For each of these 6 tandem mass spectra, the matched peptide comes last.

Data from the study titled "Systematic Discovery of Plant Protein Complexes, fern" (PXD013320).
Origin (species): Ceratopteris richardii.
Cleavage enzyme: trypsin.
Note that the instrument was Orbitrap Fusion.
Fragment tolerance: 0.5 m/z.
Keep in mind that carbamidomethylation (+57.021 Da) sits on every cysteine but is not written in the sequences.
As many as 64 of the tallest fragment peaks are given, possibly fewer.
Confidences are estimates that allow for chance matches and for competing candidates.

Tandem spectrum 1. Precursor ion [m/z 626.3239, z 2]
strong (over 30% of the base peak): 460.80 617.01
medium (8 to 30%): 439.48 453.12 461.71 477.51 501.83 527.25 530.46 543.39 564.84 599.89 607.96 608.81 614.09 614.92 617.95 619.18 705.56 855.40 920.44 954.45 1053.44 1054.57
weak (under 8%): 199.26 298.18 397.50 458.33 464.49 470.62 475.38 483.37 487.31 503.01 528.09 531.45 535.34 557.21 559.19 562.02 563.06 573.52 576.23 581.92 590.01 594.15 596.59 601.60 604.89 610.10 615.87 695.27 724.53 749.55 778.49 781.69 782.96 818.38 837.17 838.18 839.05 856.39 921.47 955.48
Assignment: VVVVCGYGDVGK (confidence 0.99)
Peak assignments:
  199.26 b2
  298.18 b3
  475.38 y5
  527.25 y10^2+
  557.21 b5
  614.09 b6
  614.92 b6 13C
  617.01 parent-H2O^2+
  695.27 y7
  855.40 y8
  856.39 y8 13C
  954.45 y9
  955.48 y9 13C
  1053.44 y10
  1054.57 y10 13C

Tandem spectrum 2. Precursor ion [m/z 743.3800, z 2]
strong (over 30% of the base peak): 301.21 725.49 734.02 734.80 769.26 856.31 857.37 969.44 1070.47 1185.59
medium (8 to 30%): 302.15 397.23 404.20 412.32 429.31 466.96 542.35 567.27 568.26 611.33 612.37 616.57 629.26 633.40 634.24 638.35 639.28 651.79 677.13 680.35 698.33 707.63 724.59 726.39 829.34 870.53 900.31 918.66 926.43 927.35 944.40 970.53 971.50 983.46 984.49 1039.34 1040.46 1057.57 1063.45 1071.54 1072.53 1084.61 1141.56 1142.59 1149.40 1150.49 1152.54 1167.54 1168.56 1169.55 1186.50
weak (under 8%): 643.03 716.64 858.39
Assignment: EGSAGTLNDVLQPGK (confidence 0.99)
Peak assignments:
  301.21 y3
  429.31 y4
  542.35 y5
  734.02 parent-H2O^2+
  870.53 y8
  926.43 b10-H2O
  927.35 b10-H2O 13C
  944.40 b10
  983.46 y9
  984.49 y9 13C
  1057.57 b11
  1084.61 y10
  1141.56 y11
  1142.59 y11 13C
  1167.54 b12-H2O
  1185.59 b12
  1186.50 b12 13C

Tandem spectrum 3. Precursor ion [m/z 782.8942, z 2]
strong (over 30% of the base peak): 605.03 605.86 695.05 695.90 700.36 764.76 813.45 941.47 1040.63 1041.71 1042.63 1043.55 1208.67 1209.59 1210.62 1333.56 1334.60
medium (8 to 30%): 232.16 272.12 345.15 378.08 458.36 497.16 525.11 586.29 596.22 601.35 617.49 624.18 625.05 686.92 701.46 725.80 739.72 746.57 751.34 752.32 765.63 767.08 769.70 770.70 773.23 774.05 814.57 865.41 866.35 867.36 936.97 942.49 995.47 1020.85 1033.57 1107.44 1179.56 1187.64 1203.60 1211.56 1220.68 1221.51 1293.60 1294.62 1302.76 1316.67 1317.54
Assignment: DM(+15.99)DFVQLNQLIGR (confidence 0.99)
Peak assignments:
  232.16 y2
  345.15 y3
  378.08 b3
  458.36 y4
  497.16 a4
  525.11 b4
  586.29 y5
  596.22 a5
  624.18 b5
  625.05 b5 13C
  700.36 y6
  701.46 y6 13C
  774.05 parent-H2O^2+
  813.45 y7
  814.57 y7 13C
  865.41 b7
  866.35 b7 13C
  941.47 y8
  942.49 y8 13C
  1040.63 y9
  1107.44 b9
  1187.64 y10
  1302.76 y11
  1316.67 b11-NH3
  1317.54 b11-NH3 13C
  1333.56 b11
  1334.60 b11 13C

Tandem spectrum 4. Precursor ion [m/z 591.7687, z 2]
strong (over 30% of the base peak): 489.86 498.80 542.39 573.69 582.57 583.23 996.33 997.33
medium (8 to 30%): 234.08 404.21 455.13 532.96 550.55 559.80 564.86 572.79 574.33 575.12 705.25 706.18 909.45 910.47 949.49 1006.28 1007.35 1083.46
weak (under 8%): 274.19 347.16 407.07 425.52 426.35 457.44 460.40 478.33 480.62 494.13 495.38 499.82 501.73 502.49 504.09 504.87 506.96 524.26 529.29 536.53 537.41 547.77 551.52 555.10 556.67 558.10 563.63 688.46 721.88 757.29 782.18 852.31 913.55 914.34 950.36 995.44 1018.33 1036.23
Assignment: VSSGM(+15.99)DGEGLSK (confidence 0.99)
Peak assignments:
  234.08 y2
  274.19 b3
  347.16 y3
  404.21 y4
  455.13 y9^2+
  489.86 y10-H2O^2+
  498.80 y10^2+
  542.39 y11^2+
  582.57 parent-H2O^2+
  705.25 y7
  706.18 y7 13C
  852.31 y8
  909.45 y9
  910.47 y9 13C
  949.49 b10
  950.36 b10 13C
  996.33 y10
  997.33 y10 13C
  1018.33 b11-H2O
  1036.23 b11
  1083.46 y11

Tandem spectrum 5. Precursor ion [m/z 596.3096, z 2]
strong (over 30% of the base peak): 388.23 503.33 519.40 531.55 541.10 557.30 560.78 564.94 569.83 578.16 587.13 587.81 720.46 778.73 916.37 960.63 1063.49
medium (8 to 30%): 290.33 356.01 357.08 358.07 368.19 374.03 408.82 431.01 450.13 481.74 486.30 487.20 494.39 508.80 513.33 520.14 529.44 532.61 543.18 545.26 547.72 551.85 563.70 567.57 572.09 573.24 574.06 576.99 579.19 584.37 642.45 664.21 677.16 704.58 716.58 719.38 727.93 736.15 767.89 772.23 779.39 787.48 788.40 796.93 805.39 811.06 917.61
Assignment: KFEQQAVEGR (confidence 0.98)
Peak assignments:
  388.23 b3-NH3
  513.33 y5-H2O
  531.55 y5
  532.61 y5 13C
  587.13 parent-H2O^2+
  787.48 y7
  916.37 y8
  960.63 b8
  1063.49 y9

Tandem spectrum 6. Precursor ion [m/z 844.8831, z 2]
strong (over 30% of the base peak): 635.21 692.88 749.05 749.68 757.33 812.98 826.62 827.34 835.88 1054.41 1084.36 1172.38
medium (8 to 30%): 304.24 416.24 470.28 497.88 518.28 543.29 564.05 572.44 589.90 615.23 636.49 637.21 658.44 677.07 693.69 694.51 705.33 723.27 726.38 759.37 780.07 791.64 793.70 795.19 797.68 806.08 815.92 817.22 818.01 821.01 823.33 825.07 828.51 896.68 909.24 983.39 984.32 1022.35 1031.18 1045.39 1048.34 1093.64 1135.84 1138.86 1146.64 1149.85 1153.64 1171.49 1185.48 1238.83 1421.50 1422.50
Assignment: APVSYSTSFNPSM(+15.99)ER (confidence 0.99)
Peak assignments:
  304.24 y2
  518.28 b5
  635.21 y5
  835.88 parent-H2O^2+
  983.39 y8
  984.32 y8 13C
  1054.41 b10
  1084.36 y9
  1171.49 y10
  1421.50 y12
  1422.50 y12 13C